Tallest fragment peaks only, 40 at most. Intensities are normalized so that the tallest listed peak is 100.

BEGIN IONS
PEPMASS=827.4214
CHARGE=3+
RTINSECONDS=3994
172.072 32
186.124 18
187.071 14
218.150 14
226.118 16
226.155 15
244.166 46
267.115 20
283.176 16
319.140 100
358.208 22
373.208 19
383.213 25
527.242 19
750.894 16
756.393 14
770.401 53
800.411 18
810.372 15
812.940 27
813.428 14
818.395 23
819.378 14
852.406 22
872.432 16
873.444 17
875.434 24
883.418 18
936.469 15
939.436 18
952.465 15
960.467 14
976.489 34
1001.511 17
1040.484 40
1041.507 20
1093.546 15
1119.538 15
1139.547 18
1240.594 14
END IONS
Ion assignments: 852.41: y7 | 939.44: y8 +S | 1040.48: y9 +T | 1139.55: y10 +V | 1240.59: y11 +T | 187.07: b2 +GE | 875.43: y8-CH4SO | 976.49: y9-CH4SO
Hits:
1. GEVSVALKEQQATVTSSIM(+15.99)QAMR - 0.60
2. GEVSVALKEQQATVTSSIMQAM(+15.99)R - 0.30
These differ only in where the modification sits.
Measured neutral mass: 2479.242 Da

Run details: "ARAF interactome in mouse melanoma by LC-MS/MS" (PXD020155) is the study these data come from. Organism: Mus musculus. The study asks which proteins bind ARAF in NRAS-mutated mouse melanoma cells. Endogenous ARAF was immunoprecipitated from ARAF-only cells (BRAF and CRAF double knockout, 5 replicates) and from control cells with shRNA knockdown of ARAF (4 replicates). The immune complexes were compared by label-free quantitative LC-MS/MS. Conditions of this sample: strain: NRAS-mutated mouse melanoma cells; material: cultured melanoma cells; medium: HAM F-12 with 10% fetal bovine serum; extract: anti-ARAF immunoprecipitation, on-bead tryptic digest. Enzyme: trypsin. Which instrument and fragmentation? Q Exactive HF-X and HCD.